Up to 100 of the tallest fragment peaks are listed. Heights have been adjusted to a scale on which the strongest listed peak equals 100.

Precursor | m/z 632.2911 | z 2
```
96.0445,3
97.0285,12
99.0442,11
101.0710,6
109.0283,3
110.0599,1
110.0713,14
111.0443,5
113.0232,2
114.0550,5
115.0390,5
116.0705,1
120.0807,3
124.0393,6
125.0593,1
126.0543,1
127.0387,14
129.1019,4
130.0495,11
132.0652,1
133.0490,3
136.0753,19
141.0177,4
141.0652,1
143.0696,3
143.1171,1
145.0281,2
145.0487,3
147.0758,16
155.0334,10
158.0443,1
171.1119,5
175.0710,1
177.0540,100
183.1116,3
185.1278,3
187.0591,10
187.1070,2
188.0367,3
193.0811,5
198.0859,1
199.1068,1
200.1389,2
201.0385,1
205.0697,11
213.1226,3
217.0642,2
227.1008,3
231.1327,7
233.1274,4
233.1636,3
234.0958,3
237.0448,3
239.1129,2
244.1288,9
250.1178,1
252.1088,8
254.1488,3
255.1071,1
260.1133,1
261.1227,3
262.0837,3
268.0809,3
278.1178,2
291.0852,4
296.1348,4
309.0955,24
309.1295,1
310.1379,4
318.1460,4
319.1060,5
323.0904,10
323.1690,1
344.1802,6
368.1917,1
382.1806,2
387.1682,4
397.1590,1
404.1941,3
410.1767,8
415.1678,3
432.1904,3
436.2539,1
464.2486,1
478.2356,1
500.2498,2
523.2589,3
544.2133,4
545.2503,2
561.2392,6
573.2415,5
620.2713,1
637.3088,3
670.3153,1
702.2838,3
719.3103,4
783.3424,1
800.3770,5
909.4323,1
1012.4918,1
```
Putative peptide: LGM[Oxidation]NLGTHNYQ
Chance of being right: 99%
Modified residues: oxidation on M3
Chemical formula: C53H82N16O18S
Theoretical neutral mass: 1262.5714 Da
Mass error: -2.9 ppm
Share of listed intensity explained: 21%
Bond coverage: 7 of 10
Measured neutral mass: 1262.568 Da
Cleavage: one end was not made by the enzyme
Fragment annotation: 147.0758: y1+ +Q, 310.1379: y2+ +Y, 561.2392: y4+ +HN, 719.3103: y6+ +GT, 171.1119: b2+ +LG, 318.1460: b3+ +M[Oxidation], 432.1904: b4+ +N, 130.0495: y1-NH3+, 544.2133: y4-NH3+, 702.2838: y6-NH3+, 254.1488: b3-CH4SO+, 368.1917: b4-CH4SO+, 415.1678: b4-NH3+, 143.1171: a2+, 404.1941: a4+, 101.0710: immonium Q, 110.0713: immonium H, 136.0753: immonium Y

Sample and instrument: The material is from Aspergillus niger. Sample conditions: extract: tryptic peptides. The digestion used trypsin. Instrument for these spectra: Q Exactive.